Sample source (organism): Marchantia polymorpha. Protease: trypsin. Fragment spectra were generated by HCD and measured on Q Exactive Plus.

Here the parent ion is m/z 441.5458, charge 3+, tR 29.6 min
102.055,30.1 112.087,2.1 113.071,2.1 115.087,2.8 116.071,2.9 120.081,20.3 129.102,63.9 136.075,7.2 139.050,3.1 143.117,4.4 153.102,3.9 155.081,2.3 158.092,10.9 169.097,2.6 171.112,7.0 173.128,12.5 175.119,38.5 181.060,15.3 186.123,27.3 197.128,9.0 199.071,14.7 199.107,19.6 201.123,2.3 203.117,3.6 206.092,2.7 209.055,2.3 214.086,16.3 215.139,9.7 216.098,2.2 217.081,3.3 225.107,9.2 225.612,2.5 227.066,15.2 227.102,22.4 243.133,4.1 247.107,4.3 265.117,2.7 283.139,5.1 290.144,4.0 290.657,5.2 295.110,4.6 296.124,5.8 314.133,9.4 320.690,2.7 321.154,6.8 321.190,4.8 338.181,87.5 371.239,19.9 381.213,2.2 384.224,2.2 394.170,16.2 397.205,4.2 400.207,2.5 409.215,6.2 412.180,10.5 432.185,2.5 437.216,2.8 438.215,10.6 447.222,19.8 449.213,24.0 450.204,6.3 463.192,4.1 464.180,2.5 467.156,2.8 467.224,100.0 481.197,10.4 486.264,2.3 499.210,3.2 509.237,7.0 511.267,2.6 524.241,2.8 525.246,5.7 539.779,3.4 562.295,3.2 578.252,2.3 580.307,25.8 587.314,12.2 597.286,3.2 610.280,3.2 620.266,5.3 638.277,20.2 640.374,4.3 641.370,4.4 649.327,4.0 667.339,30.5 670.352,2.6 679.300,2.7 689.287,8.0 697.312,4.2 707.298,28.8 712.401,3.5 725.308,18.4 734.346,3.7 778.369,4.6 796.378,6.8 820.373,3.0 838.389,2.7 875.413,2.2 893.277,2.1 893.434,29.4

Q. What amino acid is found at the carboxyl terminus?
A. Arginine, i.e. R.

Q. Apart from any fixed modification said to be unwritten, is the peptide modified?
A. Negative.

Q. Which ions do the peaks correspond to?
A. 467.224 (y3), 338.181 (y2), 175.119 (y1), 667.339 (y5), 102.055 (a1), 893.434 (y7), 186.123 (int(GK)), 580.307 (y4), 449.213 (y3-H2O), 227.102 (int(PE)), 638.277 (b6-H2O), 447.222 (y7++), 199.107 (int(PE-CO)), 725.308 (b7-H2O), 227.066 (b2-H2O), 173.128 (int(SL-CO)), 158.092 (y1-NH3), 438.215 (y7-H2O++), 412.180 (b4-H2O), 215.139 (int(LE-CO)), 314.133 (int(PES)), 225.107 (y3-H2O++), 136.075 (immonium Y), 509.237 (b5-H2O), 321.154 (y2-NH3), 796.378 (y6), 296.124 (int(PES-H2O)), 290.657 (y4++), 778.369 (y6-H2O), 243.133 (int(LE)), 649.327 (y5-H2O), 539.779 (y9++), 217.081 (a2), 562.295 (y4-H2O), 597.286 (y10++), 838.389 (b8-H2O), 511.267 (y8++), 201.123 (int(SL)), 112.087 (immonium R-NH3)

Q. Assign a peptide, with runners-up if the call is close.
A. EDGKPESLEYR
How sure: 99%

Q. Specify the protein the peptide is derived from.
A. inorganic diphosphatase (AXG93_2210s1200, A0A176VZA4), residues 518 to 528.

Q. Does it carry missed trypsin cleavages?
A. None.

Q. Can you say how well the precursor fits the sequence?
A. Computed m/z 441.5456, giving +0.4 ppm error.